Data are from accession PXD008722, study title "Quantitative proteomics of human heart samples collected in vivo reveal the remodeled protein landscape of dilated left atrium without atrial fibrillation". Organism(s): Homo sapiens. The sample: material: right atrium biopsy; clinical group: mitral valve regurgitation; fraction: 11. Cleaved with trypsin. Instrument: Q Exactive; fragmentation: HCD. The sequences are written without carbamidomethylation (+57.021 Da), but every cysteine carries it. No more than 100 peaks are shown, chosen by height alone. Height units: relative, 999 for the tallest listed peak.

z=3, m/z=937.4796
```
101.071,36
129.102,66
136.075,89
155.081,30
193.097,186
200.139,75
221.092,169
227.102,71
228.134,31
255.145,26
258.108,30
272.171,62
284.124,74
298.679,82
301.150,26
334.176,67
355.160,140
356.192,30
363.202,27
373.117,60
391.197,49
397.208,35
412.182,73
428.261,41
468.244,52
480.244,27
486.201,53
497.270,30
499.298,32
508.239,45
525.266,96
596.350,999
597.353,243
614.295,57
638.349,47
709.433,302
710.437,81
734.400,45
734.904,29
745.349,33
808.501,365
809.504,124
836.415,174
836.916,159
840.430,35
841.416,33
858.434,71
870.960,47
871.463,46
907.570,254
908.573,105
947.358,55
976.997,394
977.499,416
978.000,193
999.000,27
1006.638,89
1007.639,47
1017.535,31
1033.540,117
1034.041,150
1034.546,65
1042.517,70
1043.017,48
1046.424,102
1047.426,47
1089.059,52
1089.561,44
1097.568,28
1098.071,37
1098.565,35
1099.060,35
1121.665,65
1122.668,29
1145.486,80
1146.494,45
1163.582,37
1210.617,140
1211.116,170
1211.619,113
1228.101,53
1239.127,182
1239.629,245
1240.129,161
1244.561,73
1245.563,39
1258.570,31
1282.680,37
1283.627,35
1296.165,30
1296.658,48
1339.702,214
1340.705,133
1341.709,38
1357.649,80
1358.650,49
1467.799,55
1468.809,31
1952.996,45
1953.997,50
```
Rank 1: no reliable match
Observed mass: 2809.417 Da